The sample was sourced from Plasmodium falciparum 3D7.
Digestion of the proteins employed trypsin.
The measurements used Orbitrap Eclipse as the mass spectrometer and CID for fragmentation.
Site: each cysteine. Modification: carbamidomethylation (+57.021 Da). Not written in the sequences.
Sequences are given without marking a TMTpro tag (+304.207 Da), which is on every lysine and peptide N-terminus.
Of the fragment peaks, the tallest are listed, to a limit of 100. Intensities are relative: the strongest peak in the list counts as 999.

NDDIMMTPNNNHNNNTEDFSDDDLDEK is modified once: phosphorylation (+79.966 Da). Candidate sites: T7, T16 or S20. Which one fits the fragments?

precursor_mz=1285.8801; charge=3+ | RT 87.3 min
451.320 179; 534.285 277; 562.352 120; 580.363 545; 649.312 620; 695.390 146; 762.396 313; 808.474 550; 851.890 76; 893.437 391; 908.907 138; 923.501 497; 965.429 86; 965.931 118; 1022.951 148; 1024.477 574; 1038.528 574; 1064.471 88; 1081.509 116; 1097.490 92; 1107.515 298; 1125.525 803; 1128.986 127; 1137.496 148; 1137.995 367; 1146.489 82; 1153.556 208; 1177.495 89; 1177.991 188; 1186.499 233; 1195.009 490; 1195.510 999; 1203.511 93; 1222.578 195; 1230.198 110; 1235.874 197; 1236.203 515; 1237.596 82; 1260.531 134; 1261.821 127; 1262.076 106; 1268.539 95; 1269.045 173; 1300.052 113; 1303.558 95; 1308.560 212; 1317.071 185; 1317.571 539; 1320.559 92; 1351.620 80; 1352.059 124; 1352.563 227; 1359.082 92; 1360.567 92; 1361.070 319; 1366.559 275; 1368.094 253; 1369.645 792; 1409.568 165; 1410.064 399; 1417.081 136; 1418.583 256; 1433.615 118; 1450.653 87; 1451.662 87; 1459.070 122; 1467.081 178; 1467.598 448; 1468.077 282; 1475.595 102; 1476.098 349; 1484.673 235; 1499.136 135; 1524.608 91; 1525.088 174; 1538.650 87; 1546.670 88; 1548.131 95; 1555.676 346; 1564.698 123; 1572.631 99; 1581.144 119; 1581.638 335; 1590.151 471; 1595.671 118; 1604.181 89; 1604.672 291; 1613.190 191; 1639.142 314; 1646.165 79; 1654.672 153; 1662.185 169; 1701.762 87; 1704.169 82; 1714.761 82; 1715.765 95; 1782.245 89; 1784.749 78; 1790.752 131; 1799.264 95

A fit to b17 2+ at 1137.496, b18 2+ at 1195.009 and y8 at 1320.559 is obtained with S20 and not with T16. Agreement with b7 at 1125.525, b17 2+ at 1137.496 and b18 2+ at 1195.009 is found for S20 but not for T7. Answer: S20 (NDDIMMTPNNNHNNNTEDFS(ph)DDDLDEK).

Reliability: near certain
Identified fragments: b18 2+ M+1 (1195.51) | b7 (1125.53) | y9-H3PO4 (1369.65) | b3 (649.31) | y6 (1038.53) | b6 (1024.48) | y4 (808.47) | y2 (580.36) | y20-H3PO4 2+ M+1 (1317.57) | y5 (923.50) | b18 2+ (1195.01) | b21 2+ M+1 (1410.06) | b5 (893.44) | b17 2+ M+1 (1138.00) | b23-H3PO4 2+ M+1 (1476.10) | b4 (762.40) | b7-H2O (1107.52) | b2 (534.29) | y10-H3PO4 (1484.67) | b18-NH3 2+ (1186.50) | y7 (1153.56) | b8 (1222.58) | y20-H3PO4 2+ (1317.07) | y1 (451.32) | b22 2+ (1467.08) | b19 2+ M+1 (1269.05) | b21 2+ (1409.57) | b17 2+ (1137.50) | y3 (695.39) | b17-NH3 2+ (1128.99) | b11 (1564.70) | y2-H2O (562.35) | b14 2+ M+1 (965.93) | b23-H3PO4 2+ (1475.60) | y12-H3PO4 M+1 (1715.77) | b19 2+ (1268.54) | b21-H3PO4 2+ (1360.57) | y8 (1320.56) | b16-NH3 2+ (1064.47) | b10 M+1 (1451.66) | b12 (1701.76) | b10 (1450.65) | b14 2+ (965.43) | y12-H3PO4 (1714.76)